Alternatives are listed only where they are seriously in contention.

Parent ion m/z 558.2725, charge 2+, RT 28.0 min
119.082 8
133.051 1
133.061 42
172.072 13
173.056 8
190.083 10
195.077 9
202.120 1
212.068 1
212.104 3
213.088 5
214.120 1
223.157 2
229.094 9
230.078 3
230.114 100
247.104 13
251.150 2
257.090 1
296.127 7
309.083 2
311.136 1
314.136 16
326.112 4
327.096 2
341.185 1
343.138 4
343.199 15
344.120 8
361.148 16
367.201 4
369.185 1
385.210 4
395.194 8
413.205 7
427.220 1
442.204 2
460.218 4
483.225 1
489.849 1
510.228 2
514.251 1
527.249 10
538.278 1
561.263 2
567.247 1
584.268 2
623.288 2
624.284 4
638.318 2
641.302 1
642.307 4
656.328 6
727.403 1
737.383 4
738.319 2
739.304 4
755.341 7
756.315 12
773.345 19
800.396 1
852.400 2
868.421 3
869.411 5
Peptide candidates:
  TQIPDTVNGGN [very high]
Molecular formula: C45H74N14O19 | Cleavages seen: 8 of 10 | Protein: Ras-related protein Rab-27B (RAB27B, O00194) | Residues: 192-202 | Protein's organism: Homo sapiens | Observed mass: 1114.530 Da | Residues whose order the peaks leave open: T1-Q2, P4-D5
Annotated peaks:
m/z 133.061: y1
m/z 190.083: y2
m/z 247.104: y3
m/z 361.148: y4
m/z 460.218: y5
m/z 561.263: y6
m/z 773.345: y8
m/z 230.114: b2
m/z 343.199: b3
m/z 656.328: b6
m/z 172.072: y2-18
m/z 173.056: y2-17
m/z 229.094: y3-18
m/z 230.078: y3-17
m/z 343.138: y4-18
m/z 344.120: y4-17
m/z 755.341: y8-18
m/z 756.315: y8-17
m/z 868.421: y9-18
m/z 869.411: y9-17
m/z 212.104: b2-18
m/z 213.088: b2-17
m/z 638.318: b6-18
m/z 737.383: b7-18
m/z 202.120: a2
m/z 214.120: int(VN)
m/z 296.127: int(PDT-18)
m/z 314.136: int(PDT)
m/z 413.205: int(PDTV)
m/z 427.220: int(IPDT)
m/z 527.249: int(PDTVN)
m/z 584.268: int(PDTVNG)

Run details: The specimen is from Homo sapiens. Fragmentation method: HCD.